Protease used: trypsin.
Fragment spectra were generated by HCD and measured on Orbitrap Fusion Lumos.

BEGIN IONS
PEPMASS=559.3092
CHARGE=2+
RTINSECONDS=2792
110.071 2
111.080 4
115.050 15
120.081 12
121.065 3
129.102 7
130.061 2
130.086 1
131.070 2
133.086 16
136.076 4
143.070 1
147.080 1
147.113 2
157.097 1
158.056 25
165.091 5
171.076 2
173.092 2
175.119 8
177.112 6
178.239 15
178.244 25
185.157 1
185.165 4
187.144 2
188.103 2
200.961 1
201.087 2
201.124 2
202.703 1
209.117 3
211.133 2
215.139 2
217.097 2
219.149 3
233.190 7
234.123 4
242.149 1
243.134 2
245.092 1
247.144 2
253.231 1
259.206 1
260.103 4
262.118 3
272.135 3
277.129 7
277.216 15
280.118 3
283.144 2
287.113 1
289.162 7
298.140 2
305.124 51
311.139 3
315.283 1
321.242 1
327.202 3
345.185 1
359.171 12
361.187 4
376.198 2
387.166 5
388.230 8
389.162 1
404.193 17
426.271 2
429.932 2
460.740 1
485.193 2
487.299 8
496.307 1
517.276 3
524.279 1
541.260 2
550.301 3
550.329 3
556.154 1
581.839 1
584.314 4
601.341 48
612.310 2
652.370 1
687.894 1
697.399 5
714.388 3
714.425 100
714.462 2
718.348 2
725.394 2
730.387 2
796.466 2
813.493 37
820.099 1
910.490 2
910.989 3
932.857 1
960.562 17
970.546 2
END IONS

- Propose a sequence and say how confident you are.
  [+43.0058]-NFVINVVNR (confidence 0.90)

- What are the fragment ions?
  714.425 (y6), 305.124 (b2), 601.341 (y5), 813.493 (y7), 158.056 (b1), 404.193 (b3), 960.562 (y8), 120.081 (immonium F), 388.230 (y3), 175.119 (y1), 487.299 (y4), 277.129 (a2), 289.162 (y2), 387.166 (b3-NH3), 697.399 (y6-NH3), 584.314 (y5-NH3), 517.276 (b4), 219.149 (FV-CO internal), 550.301 (parent-H2O^2), 272.135 (y2-NH3), 327.202 (VIN internal), 796.466 (y7-NH3), 426.271 (VINV internal), 247.144 (FV internal), 376.198 (a3), 730.387 (b6), 130.061 (a1), 287.113 (b2-H2O)

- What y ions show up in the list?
  y1, y2, y3, y4, y5, y6, y7 and y8.

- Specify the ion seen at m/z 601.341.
  At m/z 601.341: y5, corresponding to the last 5 residues (NVVNR), charge 1+.

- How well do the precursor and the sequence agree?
  Referenced to the computed m/z of 559.3093, the error is -0.1 ppm.